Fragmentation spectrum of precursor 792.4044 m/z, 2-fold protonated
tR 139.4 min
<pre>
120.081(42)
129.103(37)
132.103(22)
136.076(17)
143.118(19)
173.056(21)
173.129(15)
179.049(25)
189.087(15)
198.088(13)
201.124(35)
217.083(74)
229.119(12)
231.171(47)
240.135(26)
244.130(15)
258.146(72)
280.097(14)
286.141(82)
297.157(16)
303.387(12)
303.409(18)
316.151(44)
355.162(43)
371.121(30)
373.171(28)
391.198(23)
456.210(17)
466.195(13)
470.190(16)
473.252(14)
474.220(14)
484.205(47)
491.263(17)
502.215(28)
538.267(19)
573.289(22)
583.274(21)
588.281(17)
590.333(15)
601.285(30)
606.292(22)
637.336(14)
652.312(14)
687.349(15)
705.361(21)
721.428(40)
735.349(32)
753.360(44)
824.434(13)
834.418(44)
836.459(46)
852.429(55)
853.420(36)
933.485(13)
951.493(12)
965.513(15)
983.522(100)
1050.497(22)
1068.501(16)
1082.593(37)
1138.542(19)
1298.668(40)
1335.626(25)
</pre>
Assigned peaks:
immonium F 120.081
y1 132.103
b2 173.056
internal IS-CO 173.129
internal SE-CO 189.087
internal IS 201.124
internal SE 217.083
internal EV 229.119
y2 231.171
internal DK 244.130
a3 258.146
b3 286.141
internal SEV 316.151
b4-H2O 355.162
b4 373.171
internal FDK 391.198
a5 474.220
b5-H2O 484.205
b5 502.215
internal FDKF 538.267
a6 573.289
b6-H2O 583.274
b6 601.285
y7 721.428
y8 836.459
y9-H2O 965.513
y9 983.522
y10 1082.593
b10 1138.542
y12 1298.668
b13-H2O 1335.626
Matches: {"DGISEVFDKFGGTVL": "confident"}
Mods: none; Error: +4.0 ppm; Share of listed intensity explained: 61%; Cleavages seen: 10 of 14; Source protein: Aconitate hydratase, mitochondrial (mAcon1, Q9VIE8); Position in protein: 438-452; Species: Drosophila melanogaster; Cleavage: one end was not made by the enzyme; Order taken from the database: D1-G2, K9-F10, G11-T13

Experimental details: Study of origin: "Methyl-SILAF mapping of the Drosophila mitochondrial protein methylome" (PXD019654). The sample material stems from Drosophila melanogaster. Protease for the digest: trypsin. Peptide fragmentation: HCD.